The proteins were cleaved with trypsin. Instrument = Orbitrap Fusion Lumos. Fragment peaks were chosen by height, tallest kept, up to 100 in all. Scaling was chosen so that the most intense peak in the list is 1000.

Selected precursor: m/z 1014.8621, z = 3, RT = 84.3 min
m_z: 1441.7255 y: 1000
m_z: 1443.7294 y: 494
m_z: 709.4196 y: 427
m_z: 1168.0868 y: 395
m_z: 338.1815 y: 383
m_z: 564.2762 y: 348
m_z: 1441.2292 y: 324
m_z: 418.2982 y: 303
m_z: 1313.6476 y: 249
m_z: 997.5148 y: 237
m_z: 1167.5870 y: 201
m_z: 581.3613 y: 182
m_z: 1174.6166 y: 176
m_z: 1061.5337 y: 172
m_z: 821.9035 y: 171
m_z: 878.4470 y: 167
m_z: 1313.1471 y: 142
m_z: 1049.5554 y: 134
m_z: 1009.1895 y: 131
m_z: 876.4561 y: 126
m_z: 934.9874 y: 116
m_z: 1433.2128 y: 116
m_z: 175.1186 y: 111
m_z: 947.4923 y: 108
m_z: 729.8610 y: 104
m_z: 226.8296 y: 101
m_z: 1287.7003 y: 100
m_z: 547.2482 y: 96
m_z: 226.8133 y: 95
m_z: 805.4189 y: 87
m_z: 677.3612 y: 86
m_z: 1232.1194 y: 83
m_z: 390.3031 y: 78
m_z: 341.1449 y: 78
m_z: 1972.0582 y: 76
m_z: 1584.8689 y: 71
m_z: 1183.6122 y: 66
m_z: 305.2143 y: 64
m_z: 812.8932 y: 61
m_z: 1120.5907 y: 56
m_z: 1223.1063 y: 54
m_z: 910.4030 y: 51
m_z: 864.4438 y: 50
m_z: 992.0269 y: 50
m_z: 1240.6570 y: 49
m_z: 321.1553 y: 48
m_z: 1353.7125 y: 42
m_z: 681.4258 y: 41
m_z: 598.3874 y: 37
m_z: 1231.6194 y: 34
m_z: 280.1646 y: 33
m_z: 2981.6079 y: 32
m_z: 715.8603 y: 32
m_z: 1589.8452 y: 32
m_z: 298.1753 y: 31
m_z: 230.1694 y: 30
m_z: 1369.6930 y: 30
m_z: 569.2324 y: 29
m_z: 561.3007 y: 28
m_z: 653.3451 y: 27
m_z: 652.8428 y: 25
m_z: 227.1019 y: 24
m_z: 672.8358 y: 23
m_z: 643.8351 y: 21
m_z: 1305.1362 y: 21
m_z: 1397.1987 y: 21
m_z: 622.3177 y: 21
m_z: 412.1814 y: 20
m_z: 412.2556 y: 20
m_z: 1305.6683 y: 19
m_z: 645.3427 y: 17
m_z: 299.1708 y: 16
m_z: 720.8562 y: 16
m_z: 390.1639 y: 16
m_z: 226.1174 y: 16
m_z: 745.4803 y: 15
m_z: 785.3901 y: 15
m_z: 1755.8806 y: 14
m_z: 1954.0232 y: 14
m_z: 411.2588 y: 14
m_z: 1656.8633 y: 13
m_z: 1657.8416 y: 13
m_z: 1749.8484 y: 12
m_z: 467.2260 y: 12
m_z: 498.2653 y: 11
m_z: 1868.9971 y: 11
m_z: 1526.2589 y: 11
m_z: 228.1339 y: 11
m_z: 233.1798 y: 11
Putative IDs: no reliable match